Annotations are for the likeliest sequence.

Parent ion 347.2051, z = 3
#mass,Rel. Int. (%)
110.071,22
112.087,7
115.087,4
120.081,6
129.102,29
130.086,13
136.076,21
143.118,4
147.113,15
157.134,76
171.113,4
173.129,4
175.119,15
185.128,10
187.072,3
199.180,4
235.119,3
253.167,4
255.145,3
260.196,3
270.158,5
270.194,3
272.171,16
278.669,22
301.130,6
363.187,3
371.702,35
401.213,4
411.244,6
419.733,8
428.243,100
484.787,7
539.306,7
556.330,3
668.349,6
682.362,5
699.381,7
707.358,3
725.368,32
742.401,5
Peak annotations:
  175.119 y1
  272.171 y2
  556.330 y4
  278.669 y4++
  742.401 y6
  371.702 y6++
  428.243 y7++
  484.787 y8++
  185.128 b2
  255.145 y2-NH3
  411.244 y3-NH3
  539.306 y4-NH3
  270.158 y4-NH3++
  668.349 y5-NH3
  725.368 y6-NH3
  363.187 y6-NH3++
  419.733 y7-NH3++
  157.134 a2
  143.118 internal-LG-CO
  171.113 internal-LG
  187.072 internal-GE
  112.087 Imm-R-NH3
Best candidate: AILGEQRPR
Confidence: 0.99
Mods: none
Formula: C44H78N16O13
Mass error: +0.0 ppm
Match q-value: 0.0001
From protein: Ribosome quality control complex subunit TCF25 (TCF25, Q9BQ70)

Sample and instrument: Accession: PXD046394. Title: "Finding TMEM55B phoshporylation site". Sample: Homo sapiens. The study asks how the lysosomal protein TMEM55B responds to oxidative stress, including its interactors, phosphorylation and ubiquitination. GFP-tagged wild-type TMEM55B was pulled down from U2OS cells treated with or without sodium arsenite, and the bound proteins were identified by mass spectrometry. Sample conditions: strain: U2OS; material: cells; genotype: TMEM55B wild type-GFP expression (adenovirus); extract: GFP pull-down, gel band, chymotrypsin digest. The mass spectrometer used was Orbitrap Fusion Lumos, with HCD as the fragmentation method.